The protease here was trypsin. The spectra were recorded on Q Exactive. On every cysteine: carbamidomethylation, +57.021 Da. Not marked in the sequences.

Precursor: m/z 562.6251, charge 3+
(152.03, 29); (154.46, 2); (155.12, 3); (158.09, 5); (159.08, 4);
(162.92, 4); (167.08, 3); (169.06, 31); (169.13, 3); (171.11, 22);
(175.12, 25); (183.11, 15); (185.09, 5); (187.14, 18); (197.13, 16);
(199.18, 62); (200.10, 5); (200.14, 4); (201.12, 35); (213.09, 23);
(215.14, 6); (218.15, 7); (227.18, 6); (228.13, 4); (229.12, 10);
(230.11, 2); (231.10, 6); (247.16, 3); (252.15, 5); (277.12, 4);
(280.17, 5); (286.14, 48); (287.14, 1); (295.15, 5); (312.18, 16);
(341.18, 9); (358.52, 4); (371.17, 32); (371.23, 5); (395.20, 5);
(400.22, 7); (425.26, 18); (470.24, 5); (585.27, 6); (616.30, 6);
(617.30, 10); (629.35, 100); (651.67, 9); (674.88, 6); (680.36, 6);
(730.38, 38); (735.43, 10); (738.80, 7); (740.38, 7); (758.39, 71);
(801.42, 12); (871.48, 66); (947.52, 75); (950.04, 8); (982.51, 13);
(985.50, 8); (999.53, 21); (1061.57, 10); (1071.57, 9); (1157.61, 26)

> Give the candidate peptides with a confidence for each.
GQETLSAQLEGFLHR, probability 99%

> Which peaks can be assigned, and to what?
y5 629.35, y6 758.39, y7 871.48, b2-NH3 169.06, y10 1157.61, y1 175.12, y8 999.53, y3 425.26, y2 312.18, y8-NH3 982.51, y6-H2O 740.38, internal-LSAQ 400.22, b6 616.30, a2 158.09, y2-NH3 295.15, a3 287.14